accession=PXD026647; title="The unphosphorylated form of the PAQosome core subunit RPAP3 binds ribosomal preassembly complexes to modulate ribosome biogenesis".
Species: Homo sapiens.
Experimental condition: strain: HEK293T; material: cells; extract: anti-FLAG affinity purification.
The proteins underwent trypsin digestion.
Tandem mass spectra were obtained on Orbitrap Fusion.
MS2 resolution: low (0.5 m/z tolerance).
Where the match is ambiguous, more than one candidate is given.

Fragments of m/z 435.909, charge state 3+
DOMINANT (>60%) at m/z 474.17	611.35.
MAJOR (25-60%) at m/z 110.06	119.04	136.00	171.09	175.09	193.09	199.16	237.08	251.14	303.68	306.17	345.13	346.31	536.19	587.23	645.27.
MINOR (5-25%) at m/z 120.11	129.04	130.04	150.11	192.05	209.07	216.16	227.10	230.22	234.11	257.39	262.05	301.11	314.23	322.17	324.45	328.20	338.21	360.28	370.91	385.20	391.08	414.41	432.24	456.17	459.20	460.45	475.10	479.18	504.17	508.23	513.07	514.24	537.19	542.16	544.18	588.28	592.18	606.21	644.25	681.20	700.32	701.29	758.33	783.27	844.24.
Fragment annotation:
175.09,y1 +R
345.13,y3 +GL
474.17,y4 +E
587.23,y5 +L
700.32,y6 +L
209.07,b2 +AH
322.17,b3 +I
459.20,b4 +H
230.22,b4++
606.21,b5 +M[Oxidation]
303.68,b5++
360.28,b6++ +L
456.17,y4-H2O
110.06,immonium H
475.10,y4 iso1
588.28,y5 iso1
Likeliest peptide: AHIHM[Oxidation]LLEGLR
Reliability: 99%
Not ruled out: none close
Modified residues: oxidation on M5; Formula: C57H96N18O15S; Explained intensity: 32%; Cleavages seen: 8 of 10; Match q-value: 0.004; From protein: Protein UXT (UXT, Q9UBK9); Species: Homo sapiens; Precursor neutral mass: 1304.705 Da